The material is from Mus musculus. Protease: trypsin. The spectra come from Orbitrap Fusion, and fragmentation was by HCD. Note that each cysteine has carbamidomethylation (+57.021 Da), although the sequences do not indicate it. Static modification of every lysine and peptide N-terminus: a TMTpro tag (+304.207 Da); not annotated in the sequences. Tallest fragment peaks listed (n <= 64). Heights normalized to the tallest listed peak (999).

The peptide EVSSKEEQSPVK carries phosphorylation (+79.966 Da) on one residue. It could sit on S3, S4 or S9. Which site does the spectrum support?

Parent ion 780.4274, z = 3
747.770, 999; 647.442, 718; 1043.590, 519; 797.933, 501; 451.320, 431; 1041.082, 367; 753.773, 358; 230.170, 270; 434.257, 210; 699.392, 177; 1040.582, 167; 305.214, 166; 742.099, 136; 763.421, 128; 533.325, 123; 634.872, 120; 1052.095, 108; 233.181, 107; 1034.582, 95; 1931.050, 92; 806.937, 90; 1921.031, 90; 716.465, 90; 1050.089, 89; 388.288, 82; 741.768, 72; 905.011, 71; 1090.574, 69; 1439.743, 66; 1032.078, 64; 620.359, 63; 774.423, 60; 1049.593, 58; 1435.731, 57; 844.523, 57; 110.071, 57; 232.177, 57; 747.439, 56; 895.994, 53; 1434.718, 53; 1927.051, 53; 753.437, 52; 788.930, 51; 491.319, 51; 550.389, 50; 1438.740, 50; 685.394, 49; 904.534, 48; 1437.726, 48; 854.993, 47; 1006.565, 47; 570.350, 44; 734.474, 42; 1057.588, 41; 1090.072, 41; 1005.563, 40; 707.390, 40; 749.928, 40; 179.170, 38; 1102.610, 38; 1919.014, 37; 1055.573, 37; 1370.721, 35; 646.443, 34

The ions b6++ at 634.872, b7++ at 699.392 and b8++ at 763.421 fit S9 and not S4. A modification at S9 accounts for b6++ at 634.872, b7++ at 699.392 and b8++ at 763.421, whereas one at S3 does not. The peptide is EVSSKEEQS(ph)PVK, with the modification on S9.

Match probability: 99%
Matched peaks: 451.320 is y1+; 550.389 is y2+; 647.442 is y3+; 434.257 is b1+; 533.325 is b2+; 620.359 is b3+; 707.390 is b4+; 570.350 is b5++; 634.872 is b6++; 699.392 is b7++; 763.421 is b8++; 716.465 is y4-H3PO4+; 844.523 is y5-H3PO4+; 1102.610 is y7-H3PO4+; 854.993 is y10-H3PO4++; 797.933 is b9-H3PO4++; 895.994 is b11-H3PO4++; 747.770 is p-H3PO4+++; 774.423 is p-H2O+++; 305.214 is cleaved tag